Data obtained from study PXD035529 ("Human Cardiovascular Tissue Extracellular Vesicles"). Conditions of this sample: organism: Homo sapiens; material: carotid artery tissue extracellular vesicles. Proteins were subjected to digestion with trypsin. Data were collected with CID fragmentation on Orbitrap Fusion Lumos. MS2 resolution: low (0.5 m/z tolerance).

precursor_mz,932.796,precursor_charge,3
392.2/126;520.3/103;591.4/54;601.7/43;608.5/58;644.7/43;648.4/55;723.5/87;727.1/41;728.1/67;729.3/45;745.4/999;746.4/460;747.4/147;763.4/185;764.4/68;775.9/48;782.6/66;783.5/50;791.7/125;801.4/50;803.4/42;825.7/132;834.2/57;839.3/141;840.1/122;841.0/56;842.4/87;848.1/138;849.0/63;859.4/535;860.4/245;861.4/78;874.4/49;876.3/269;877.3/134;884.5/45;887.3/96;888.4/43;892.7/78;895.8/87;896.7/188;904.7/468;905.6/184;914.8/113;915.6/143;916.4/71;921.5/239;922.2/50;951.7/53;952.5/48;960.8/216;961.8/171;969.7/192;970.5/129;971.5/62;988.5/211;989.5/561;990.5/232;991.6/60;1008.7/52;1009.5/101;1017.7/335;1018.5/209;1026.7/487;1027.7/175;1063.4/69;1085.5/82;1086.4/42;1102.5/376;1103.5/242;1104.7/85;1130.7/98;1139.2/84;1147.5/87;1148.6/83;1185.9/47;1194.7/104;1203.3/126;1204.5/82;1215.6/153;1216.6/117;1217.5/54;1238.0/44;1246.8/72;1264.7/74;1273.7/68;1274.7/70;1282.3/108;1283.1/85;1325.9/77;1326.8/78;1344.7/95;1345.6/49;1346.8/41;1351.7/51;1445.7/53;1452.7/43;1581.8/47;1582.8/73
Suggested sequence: INDKYELLGTGFTELNENPGAQSASK 0.99
Modified residues: none
Monoisotopic mass: 2795.3614 Da
Explained intensity: 59%
Cleavages seen: 16 of 25
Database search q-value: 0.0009
Source protein: Uncharacterized protein (NCTC503_02177, A0A4U9RNF7)
Residues: 15-40
Observed mass: 2795.366 Da
Order taken from the database: I1-E6, G9-T10, G11-F12, S25-K26
Annotated peaks: 392.2 [y4], 520.3 [y5], 591.4 [y6], 608.5 [y12^2], 648.4 [y7], 723.5 [y14^2], 727.1 [b13^2], 745.4 [y8], 746.4 [y8+i], 763.4 [b6], 764.4 [b6+i], 791.7 [b14^2], 825.7 [y16^2], 842.4 [y9-NH3], 848.1 [b15^2], 859.4 [y9], 860.4 [y9+i], 876.3 [b7 or y17^2], 904.7 [y18^2], 969.7 [b17^2], 988.5 [y10], 989.5 [b8], 990.5 [b8+i], 1017.7 [y20^2], 1026.7 [b18^2], 1085.5 [y11-NH3], 1086.4 [y11-NH3+i], 1102.5 [y11], 1139.2 [b21^2], 1147.5 [b10], 1203.3 [b22^2], 1215.6 [y12], 1216.6 [y12+i], 1246.8 [b23^2], 1282.3 [b24^2], 1344.7 [y13], 1345.6 [y13+i], 1351.7 [b12], 1445.7 [y14], 1452.7 [b13], 1581.8 [b14]